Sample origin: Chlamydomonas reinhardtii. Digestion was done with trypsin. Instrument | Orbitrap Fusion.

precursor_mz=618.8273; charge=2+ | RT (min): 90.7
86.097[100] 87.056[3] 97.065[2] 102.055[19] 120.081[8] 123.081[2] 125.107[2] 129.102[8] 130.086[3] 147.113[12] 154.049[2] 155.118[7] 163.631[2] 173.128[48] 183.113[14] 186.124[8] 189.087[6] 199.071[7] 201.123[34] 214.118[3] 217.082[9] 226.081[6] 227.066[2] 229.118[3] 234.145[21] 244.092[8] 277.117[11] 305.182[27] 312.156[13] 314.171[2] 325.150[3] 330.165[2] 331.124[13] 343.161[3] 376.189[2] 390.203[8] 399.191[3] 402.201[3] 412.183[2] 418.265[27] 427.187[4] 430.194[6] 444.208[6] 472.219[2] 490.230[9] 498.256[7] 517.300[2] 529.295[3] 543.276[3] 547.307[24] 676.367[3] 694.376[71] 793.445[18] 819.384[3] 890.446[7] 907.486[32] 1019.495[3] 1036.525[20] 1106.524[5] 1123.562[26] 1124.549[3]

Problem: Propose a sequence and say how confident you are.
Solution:
1) LSENVFEIASK (confidence 0.99)

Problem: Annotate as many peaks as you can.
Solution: L/I immonium at 86.097 | N immonium at 87.056 | E immonium at 102.055 | F immonium at 120.081 | y1-H2O+ at 129.102 | y1-NH3+ at 130.086 | y1+ at 147.113 | a2+ at 173.128 | b2-H2O+ at 183.113 | int. NV-CO at 186.124 | int. SE-CO at 189.087 | int. SE-H2O at 199.071 | b2+ at 201.123 | int. NV at 214.118 | int. SE at 217.082 | int. EN-H2O at 226.081 | y2+ at 234.145 | int. EN at 244.092 | int. FE at 277.117 | y3+ at 305.182 | b3-H2O+ at 312.156 | int. EIA at 314.171 | int. ENV-H2O at 325.150 | b3+ at 330.165 | int. SEN at 331.124 | int. ENV at 343.161 | int. VFE at 376.189 | int. FEI at 390.203 | y4+ at 418.265 | int. SENV at 430.194 | b4+ at 444.208 | int. ENVF at 490.230 | y5-H2O+ at 529.295 | b5+ at 543.276 | y5+ at 547.307 | y6-H2O+ at 676.367 | y6+ at 694.376 | y7+ at 793.445 | b7+ at 819.384 | y8+ at 907.486 | y9-NH3+ at 1019.495 | y9+ at 1036.525 | y10-NH3+ at 1106.524 | y10+ at 1123.562

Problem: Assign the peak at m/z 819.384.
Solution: Ion b7+ is the peak at m/z 819.384: the first 7 residues (LSENVFE), charge 1+.

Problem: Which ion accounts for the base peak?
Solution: The ion L/I immonium accounts for m/z 86.097: the immonium ion of leucine or isoleucine.

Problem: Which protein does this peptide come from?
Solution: Aminopeptidase N (CHLRE_17g736650v5, A0A2K3CRF7), residues 935 to 945; number of other genes with the same peptide: 1.

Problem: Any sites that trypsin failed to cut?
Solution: No, none.